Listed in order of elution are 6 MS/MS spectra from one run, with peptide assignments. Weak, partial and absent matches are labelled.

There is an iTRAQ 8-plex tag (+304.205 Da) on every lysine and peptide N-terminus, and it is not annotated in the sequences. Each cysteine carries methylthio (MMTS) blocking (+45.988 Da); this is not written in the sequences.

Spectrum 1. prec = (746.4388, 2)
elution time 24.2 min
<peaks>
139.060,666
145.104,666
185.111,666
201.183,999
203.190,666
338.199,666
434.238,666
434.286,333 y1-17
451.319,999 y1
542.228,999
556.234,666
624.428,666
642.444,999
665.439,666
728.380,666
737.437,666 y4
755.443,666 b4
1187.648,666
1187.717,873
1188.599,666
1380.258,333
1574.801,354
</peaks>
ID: HLAEASQK, about even
Observed mass: 1490.863 Da

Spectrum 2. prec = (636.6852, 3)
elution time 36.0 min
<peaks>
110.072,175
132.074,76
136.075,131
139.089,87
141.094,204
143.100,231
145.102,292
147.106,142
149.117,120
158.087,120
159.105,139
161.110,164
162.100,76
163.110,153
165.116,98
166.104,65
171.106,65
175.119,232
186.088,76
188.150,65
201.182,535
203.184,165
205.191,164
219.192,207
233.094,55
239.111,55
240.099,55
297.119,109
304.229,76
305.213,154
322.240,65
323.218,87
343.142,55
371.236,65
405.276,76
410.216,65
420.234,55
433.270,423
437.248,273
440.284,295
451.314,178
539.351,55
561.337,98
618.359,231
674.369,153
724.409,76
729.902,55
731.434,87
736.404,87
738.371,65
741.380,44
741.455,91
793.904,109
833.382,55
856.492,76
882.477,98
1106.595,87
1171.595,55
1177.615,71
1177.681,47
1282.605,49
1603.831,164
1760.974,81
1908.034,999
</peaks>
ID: unidentified
Observed mass: 1907.034 Da

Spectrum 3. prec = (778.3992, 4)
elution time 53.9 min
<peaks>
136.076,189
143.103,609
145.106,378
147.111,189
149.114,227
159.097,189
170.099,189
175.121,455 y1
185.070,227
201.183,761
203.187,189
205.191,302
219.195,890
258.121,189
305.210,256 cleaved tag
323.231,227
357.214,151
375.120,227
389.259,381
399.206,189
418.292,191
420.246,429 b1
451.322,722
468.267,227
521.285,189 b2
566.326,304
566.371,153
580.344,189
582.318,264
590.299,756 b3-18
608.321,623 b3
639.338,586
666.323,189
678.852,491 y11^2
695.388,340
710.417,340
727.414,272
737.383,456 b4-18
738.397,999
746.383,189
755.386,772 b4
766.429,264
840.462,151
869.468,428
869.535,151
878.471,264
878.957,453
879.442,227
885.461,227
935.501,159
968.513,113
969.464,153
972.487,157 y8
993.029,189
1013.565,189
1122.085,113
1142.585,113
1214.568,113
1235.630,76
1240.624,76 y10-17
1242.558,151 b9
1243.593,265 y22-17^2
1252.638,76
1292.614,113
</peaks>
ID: DTSFLGSDDIGNIDVREPELEDLTR, more likely than not
Observed mass: 3109.568 Da

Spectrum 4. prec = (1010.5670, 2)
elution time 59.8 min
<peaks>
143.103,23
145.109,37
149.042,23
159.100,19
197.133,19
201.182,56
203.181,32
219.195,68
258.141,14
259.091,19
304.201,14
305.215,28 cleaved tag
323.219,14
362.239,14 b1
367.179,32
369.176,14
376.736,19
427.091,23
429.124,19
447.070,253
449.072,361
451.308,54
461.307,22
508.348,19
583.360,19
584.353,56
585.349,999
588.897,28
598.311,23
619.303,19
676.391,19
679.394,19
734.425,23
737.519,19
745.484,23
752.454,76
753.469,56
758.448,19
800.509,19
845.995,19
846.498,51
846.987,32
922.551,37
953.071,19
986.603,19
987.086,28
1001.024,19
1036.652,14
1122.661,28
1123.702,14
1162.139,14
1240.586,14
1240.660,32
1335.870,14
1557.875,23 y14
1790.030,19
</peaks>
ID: GTPSSLLVSTAPHHRR, less likely
Observed mass: 2019.119 Da

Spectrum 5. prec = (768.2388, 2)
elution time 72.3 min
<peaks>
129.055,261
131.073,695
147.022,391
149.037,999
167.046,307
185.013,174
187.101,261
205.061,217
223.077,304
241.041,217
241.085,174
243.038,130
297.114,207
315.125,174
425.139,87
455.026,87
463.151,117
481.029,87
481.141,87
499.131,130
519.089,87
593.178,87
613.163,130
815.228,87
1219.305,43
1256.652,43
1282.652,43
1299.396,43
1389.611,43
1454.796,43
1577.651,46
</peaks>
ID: none found
Observed mass: 1534.463 Da

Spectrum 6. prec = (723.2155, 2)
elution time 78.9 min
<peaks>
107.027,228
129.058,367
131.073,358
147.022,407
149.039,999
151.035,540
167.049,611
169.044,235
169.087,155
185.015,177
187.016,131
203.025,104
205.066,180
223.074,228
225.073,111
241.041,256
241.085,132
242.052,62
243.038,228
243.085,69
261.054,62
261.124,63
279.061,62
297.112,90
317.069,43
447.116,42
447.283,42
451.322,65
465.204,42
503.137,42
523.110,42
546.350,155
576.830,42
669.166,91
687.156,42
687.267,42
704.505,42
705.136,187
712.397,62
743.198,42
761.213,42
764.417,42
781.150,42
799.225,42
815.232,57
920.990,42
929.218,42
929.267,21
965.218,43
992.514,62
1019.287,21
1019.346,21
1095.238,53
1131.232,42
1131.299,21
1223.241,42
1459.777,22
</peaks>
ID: none found
Observed mass: 1444.416 Da

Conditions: Organism: Homo sapiens. Sample conditions: strain: Calu-3; material: cells. Protease for the digest: trypsin. Mass spectrometer used: TripleTOF 5600.